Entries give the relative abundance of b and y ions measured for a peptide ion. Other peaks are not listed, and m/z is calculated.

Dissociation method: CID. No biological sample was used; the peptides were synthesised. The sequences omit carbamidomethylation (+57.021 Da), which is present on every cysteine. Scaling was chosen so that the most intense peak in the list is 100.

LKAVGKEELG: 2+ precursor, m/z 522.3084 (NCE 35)
855.493   9 [b8]
802.430   100 [y8]
731.393   25 [y7]
726.451   6 [b7]
632.325   49 [y6]
597.408   10 [b6]
575.304   5 [y5]
484.792   63 [b9 2+]
469.313   13 [b5]
465.766   27 [y9 2+]
447.209   9 [y4]
428.250   11 [b8 2+]
412.292   16 [b4]
401.719   3 [y8 2+]
366.200   1 [y7 2+]
363.729   3 [b7 2+]
318.166   1 [y3]
313.223   8 [b3]
299.208   3 [b6 2+]
242.186   22 [b2]
235.160   1 [b5 2+]
189.123   3 [y2]

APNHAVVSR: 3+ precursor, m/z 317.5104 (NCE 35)
590.305   1 [b6]
531.325   3 [y5]
491.236   1 [b5]
460.288   5 [y4]
440.243   100 [y8 2+]
420.199   5 [b4]
391.717   33 [y7 2+]
361.219   26 [y3]
345.190   3 [b7 2+]
334.696   3 [y6 2+]
295.656   12 [b6 2+]
266.166   1 [y5 2+]
262.151   7 [y2]
246.122   8 [b5 2+]
230.648   1 [y4 2+]
210.603   3 [b4 2+]
181.113   1 [y3 2+]
169.097   3 [b2]

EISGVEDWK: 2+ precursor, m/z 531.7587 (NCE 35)
916.405   1 [b8]
820.384   39 [y7]
733.352   15 [y6]
730.325   4 [b7]
676.330   7 [y5]
615.298   3 [b6]
577.262   100 [y4]
486.256   29 [b5]
467.237   1 [y8 2+]
448.219   14 [y3]
410.695   38 [y7 2+]
387.187   18 [b4]
333.192   11 [y2]
243.134   6 [b2]

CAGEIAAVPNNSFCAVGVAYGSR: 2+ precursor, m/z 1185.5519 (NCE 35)
1888.868   3 [b19]
1839.881   3 [y18]
1817.831   5 [b18]
1768.844   3 [y17]
1697.806   10 [y16]
1661.741   4 [b16]
1598.738   100 [y15]
1387.642   2 [y13]
1331.605   2 [b13]
1273.599   2 [y12]
1097.504   1 [b11]
1070.018   1 [y21 2+]
1039.499   5 [y10]
879.468   2 [y9]
869.419   3 [b9]
808.431   2 [y8]
799.873   1 [y15 2+]
772.366   22 [b8]
751.346   1 [y14 2+]
709.363   6 [y7]
673.297   6 [b7]
652.341   1 [y6]
602.260   3 [b6]
553.273   6 [y5]
531.223   1 [b5]